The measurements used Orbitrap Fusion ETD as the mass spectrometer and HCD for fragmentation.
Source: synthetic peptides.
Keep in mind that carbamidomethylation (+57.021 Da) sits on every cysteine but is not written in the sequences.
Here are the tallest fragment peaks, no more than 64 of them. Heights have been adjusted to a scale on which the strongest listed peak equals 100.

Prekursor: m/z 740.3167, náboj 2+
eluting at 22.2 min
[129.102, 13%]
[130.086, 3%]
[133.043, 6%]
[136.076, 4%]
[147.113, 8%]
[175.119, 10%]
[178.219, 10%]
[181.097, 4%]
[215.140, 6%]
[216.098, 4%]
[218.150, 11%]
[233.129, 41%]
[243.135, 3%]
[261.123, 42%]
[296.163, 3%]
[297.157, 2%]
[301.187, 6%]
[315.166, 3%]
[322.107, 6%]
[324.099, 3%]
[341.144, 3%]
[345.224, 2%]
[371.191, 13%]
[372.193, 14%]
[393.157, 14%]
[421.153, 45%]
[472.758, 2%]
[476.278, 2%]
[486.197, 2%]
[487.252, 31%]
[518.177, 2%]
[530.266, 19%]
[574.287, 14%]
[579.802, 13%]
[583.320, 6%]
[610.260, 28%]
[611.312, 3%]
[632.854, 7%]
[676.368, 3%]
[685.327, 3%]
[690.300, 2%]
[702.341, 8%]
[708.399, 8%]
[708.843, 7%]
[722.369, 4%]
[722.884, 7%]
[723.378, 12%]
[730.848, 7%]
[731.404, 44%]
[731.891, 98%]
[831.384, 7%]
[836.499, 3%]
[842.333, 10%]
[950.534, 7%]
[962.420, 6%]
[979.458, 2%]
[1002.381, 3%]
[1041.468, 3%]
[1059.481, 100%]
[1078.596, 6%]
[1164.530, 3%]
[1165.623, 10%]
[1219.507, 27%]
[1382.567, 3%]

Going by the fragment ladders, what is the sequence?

Since the precursor at m/z 740.3167 has charge 2+, its neutral mass is 1478.619 Da.

From the C-terminus, the y series, with water plus one proton (19.018) as its origin:
y1 147.113: +128.095 = K
y2 218.150: +71.037 = A
y(n) 487.252: +269.102 = residues not identified by this step
y(n) 574.287: +87.035 = S
y(n) 702.341: +128.054 = Q
y(n) 831.384: +129.043 = E
y(n) 962.420: +131.036 = M
y(n) 1059.481: +97.061 = P
y(n) 1219.507: +160.026 = C(+57.02)
y(n) 1382.567: +163.060 = Y
Interval from the last y ion to the full peptide (MH+): 97.06 = P

b-ion ladder, read starting at the N-terminus, from a single proton (1.007):
b2 261.123: +260.116 = a gap (could be L/I + M(+15.99), or P + Y, in either order)
b3 421.153: +160.030 = C(+57.02)

That gives PYCPMEQS{269.102}AK; these steps do not settle the rest.

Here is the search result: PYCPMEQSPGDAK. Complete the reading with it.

269.102 = PGD (calculated 269.101)
Total: 1478.617 Da calculated, 1478.619 Da from the precursor.

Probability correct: 0.99
Interpreted peaks: 129.102 y_1-H2O, 130.086 y_1-NH3, 133.043 immonium C(cam), 136.076 immonium Y, 147.113 y_1, 216.098 int QS, 218.150 y_2, 233.129 a_2, 261.123 b_2, 315.166 y_3-H2O, 324.099 int YC, 341.144 int PGDA, 372.193 y_4-H2O, 393.157 a_3, 421.153 b_3, 486.197 int PMEQ, 487.252 y_5, 518.177 int CPME, 574.287 y_6, 610.260 y_11 2+, 702.341 y_7, 831.384 y_8, 962.420 y_9, 1041.468 y_10-H2O, 1059.481 y_10, 1219.507 y_11, 1382.567 y_12